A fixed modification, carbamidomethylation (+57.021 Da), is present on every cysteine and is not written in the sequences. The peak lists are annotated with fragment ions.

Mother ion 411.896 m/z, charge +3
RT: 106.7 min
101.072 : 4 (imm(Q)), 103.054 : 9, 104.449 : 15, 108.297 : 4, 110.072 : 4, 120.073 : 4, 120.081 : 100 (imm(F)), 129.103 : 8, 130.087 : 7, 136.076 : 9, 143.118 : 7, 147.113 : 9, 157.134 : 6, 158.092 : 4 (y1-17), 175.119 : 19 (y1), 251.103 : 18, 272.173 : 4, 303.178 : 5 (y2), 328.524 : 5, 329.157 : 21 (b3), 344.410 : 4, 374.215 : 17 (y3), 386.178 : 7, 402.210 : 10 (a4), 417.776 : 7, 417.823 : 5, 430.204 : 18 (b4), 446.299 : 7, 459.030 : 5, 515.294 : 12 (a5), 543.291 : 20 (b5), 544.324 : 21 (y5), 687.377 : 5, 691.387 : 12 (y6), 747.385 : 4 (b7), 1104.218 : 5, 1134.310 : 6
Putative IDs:
  RGDTLFGIAQR [very strong]
Chemical formula: C53H88N18O16
Intensity explained: 63%
Bond coverage: 8 of 10
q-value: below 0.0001
Protein match: FimV N-terminal domain protein (fimV, A0ABR4RDB2)
Organism: Bordetella bronchiseptica

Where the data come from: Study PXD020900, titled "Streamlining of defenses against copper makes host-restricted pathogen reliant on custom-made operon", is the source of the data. In terms of species, the sample is from Bordetella bronchiseptica. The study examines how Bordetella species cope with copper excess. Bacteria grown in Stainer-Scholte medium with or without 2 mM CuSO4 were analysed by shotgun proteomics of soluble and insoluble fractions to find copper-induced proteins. Proteins were proteolysed with trypsin. What were the spectra measured on? Q Exactive.